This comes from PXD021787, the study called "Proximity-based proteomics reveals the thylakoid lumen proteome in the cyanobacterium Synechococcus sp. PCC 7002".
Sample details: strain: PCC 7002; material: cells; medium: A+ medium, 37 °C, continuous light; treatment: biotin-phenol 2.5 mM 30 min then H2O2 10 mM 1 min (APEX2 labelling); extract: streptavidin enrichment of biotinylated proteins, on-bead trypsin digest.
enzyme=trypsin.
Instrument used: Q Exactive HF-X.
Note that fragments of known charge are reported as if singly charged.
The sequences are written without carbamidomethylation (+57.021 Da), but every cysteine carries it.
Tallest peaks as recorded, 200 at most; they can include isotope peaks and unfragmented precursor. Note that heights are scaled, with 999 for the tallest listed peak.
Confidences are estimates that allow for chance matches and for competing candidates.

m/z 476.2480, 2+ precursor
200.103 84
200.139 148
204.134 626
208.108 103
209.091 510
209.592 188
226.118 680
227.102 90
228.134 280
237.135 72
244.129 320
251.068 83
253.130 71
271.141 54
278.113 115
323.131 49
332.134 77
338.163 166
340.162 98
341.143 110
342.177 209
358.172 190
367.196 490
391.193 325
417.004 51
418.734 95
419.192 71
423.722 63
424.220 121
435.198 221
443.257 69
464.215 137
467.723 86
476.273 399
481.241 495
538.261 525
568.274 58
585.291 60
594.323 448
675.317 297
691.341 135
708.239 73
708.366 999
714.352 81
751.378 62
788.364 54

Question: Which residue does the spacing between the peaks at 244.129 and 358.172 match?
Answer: Subtraction gives 114.043, which matches the residue mass of asparagine (N) (114.043).

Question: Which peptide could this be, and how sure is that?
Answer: DKNINYGK
Confidence: 0.99

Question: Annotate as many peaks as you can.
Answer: 200.14 [internal NI-CO], 204.13 [y2+], 226.12 [b2-H2O+], 227.10 [b2-NH3+], 228.13 [internal NI], 244.13 [b2+], 278.11 [internal NY], 340.16 [b3-H2O+], 341.14 [b3-NH3+], 342.18 [internal NIN], 358.17 [b3+], 367.20 [y3+], 418.73 [y7++], 464.22 [y4-NH3+], 481.24 [y4+], 568.27 [b5-NH3+], 585.29 [b5+], 594.32 [y5+], 691.34 [y6-NH3+], 708.37 [y6+], 788.36 [b7-NH3+]

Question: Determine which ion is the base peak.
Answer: m/z 708.366 is identified as y6+, representing the last 6 residues (NINYGK), charge 1+.

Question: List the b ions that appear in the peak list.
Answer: b2, b3 and b5.

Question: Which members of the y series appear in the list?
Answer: y2, y3, y4, y5, y6 and y7.